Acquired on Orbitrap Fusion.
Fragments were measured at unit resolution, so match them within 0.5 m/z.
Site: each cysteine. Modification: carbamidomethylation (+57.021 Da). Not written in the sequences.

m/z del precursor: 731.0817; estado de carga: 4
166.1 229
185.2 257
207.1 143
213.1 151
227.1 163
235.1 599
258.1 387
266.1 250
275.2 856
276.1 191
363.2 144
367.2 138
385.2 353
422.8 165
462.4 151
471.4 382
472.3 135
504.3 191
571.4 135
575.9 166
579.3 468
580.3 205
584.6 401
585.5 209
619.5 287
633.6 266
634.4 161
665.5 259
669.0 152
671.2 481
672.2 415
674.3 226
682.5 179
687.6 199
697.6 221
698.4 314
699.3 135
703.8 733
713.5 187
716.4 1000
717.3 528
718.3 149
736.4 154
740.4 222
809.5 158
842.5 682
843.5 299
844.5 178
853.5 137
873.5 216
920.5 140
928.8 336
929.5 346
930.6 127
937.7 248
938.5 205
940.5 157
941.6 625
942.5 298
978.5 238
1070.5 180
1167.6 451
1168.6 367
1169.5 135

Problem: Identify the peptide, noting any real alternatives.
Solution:
#1 HHQTPDPHQEENHS[Phospho]PEVIGTWSLR[Label:13C(6)15N(4)], 99%

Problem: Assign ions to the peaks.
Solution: 185.2 y1+, 385.2 y3+, 571.4 y4+, 842.5 y7+, 941.6 y8+, 471.4 y8++, 1070.5 y9+, 1167.6 y10+, 584.6 y10++, 736.4 y12++, 928.8 y23+++, 275.2 b2+, 504.3 b4+, 716.4 b6+, 669.0 b11++, 687.6 y12-H3PO4++, 873.5 y15-H3PO4++, 937.7 y16-H3PO4++, 717.3 b6+ isotope, 843.5 y7+ isotope, 942.5 y8+ isotope, 1168.6 y10+ isotope

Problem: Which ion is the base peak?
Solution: mz=716.4; ion=b6+; description=the first 6 residues (HHQTPD), charge 1+

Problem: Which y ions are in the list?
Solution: y1, y3, y4, y7, y8, y9, y10, y12 and y23.

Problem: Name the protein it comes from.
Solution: Hemogen (HEMGN, Q9BXL5), residues 12 to 35.

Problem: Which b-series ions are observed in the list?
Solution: b2, b4, b6 and b11.